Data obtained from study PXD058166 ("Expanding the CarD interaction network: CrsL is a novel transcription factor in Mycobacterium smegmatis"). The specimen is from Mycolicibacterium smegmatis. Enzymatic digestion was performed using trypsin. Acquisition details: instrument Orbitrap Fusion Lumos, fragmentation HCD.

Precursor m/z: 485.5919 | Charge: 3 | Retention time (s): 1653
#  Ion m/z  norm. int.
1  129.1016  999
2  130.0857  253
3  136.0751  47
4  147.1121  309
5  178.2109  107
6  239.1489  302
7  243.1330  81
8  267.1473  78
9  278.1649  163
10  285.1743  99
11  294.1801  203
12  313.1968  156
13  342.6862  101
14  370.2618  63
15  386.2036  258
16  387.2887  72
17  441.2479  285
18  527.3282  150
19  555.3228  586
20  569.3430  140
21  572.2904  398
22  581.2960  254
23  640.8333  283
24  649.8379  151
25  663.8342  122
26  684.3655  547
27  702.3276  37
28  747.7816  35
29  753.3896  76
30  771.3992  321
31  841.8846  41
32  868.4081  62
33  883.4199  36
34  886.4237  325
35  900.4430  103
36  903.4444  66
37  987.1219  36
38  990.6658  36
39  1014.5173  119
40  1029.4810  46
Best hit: (+57.02)-VRLEESDKFFK 0.90
Mods: carbamidomethylation on the N-terminus | Elemental formula: C66H103N17O20 | Precursor error: -1.8 ppm | Share of listed intensity explained: 86% | Protein: DNA-directed RNA polymerase subunit beta' (rpoC, A0QS66) | Location: 1054-1064 | Species: Mycolicibacterium smegmatis | Order taken from the database: none
Fragment ions:
129.1016 a1
130.0857 y1-NH3
147.1121 y1
243.1330 int(LE)
278.1649 b4^2+
285.1743 y4^2+
294.1801 y2
313.1968 b2
342.6862 b5^2+
386.2036 b6^2+
441.2479 y3
527.3282 a4
555.3228 b4
569.3430 y4
572.2904 b9-H2O^2+
581.2960 b9^2+
640.8333 y10-H2O^2+
649.8379 y10^2+
684.3655 b5
753.3896 b6-H2O
771.3992 b6
868.4081 b7-H2O
883.4199 y7-NH3
886.4237 b7
900.4430 y7
1014.5173 b8
1029.4810 y8